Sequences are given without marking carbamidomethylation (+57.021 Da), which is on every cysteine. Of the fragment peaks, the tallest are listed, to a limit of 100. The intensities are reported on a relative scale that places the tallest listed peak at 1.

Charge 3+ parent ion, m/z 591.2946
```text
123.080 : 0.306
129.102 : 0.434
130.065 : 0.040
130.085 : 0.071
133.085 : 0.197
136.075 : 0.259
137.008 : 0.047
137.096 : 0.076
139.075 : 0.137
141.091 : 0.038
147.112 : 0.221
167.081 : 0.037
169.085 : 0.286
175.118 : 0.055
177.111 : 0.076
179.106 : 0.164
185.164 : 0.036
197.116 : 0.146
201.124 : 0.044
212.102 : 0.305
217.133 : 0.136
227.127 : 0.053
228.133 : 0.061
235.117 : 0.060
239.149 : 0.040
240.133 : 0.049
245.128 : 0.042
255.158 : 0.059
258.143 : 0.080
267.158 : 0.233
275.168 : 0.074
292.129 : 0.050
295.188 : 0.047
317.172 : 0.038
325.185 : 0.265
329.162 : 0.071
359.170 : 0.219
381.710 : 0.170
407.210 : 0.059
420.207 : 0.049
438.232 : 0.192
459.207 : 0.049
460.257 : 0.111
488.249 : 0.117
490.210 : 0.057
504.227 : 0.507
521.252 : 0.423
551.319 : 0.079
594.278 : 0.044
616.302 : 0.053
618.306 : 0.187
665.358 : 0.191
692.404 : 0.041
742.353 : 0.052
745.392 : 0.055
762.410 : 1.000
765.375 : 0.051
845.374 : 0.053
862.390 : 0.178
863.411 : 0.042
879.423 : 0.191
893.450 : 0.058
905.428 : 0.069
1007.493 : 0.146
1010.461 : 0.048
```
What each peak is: y6 at 762.410, b4-NH3 at 504.227, y1-H2O at 129.102, b4 at 521.252, internal NP at 212.102, internal PNL at 325.185, imm. Y at 136.075, y1 at 147.112, internal NPF at 359.170, y3 at 438.232, y5 at 665.358, b7 at 879.423, b5 at 618.306, b7-NH3 at 862.390, y6++ at 381.710, y8 at 1007.493, internal PF-CO at 217.133, internal PNLY at 488.249, y2-NH3 at 258.143, y4 at 551.319, y2 at 275.168, y1-NH3 at 130.085, internal NL at 228.133, b3 at 407.210, y7 at 893.450, internal FMNP at 490.210, y6-NH3 at 745.392, internal PNLYQ at 616.302, b6 at 765.375, internal YQ at 292.129, b8 at 1010.461, internal PF at 245.128
Best candidate: KFMNPFNMPNLYQK
Conf.: secure
Modified residues: none
Calculated mass: 1770.8586 Da
Precursor error: +1.9 ppm
Backbone bonds with an ion: 11 of 13
Residues whose order the peaks leave open: K1-M3

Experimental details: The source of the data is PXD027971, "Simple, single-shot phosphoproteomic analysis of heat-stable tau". Species in the dataset: Macaca mulatta and Rattus norvegicus. Recorded for this sample: material: dorsolateral prefrontal cortex; time: 15.5 years of age; age group: young; extract: heat-stable fraction, total lysate (unenriched). Protease: trypsin. Spectra from Q Exactive.